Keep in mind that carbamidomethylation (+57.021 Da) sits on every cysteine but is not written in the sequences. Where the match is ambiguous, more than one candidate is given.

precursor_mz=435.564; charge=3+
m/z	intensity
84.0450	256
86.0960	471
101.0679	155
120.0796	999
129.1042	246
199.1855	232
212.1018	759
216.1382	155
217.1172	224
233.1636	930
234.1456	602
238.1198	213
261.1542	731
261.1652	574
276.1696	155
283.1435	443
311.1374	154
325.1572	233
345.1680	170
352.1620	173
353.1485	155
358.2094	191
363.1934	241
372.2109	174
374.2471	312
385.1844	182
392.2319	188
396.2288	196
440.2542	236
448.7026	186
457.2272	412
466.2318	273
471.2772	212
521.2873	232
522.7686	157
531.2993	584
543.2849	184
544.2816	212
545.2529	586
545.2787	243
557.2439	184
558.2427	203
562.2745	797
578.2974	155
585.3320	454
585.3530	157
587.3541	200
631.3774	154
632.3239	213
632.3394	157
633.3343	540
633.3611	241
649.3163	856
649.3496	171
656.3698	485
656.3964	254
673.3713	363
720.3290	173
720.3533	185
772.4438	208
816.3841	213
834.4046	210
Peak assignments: 234.1456 -> y2 | 363.1934 -> y3 | 562.2745 -> y5 | 649.3163 -> y6 | 325.1572 -> y6++ | 720.3533 -> y7 | 834.4046 -> y8 | 466.2318 -> y9++ | 522.7686 -> y10++ | 374.2471 -> b3 | 585.3320 -> b5 | 656.3698 -> b6 | 129.1042 -> y1-H2O | 216.1382 -> y2-H2O | 217.1172 -> y2-NH3 | 544.2816 -> y5-H2O | 545.2529 -> y5-NH3 | 352.1620 -> y7-NH3++ | 816.3841 -> y8-H2O | 457.2272 -> y9-H2O++ | 233.1636 -> a2 | 212.1018 -> PN internal | 84.0450 -> imm E-H2O | 86.0960 -> imm L/I | 120.0796 -> imm F
Candidate peptides:
1. FLIPNASQAESK	high, 99%
PTMs: none | Theoretical neutral mass: 1303.6772 Da | Intensity explained: 53% | Cleavages seen: 8 of 11 | Species: Homo sapiens | Order taken from the database: F1-L2, Q8-A9, S11-K12

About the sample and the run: Source organism: Homo sapiens. Recorded for this sample: strain: 201B7 induced pluripotent stem cell line (passage 32); material: cell lysate tryptic digest. The proteins had been digested by trypsin. Instrument used: TripleTOF 5600.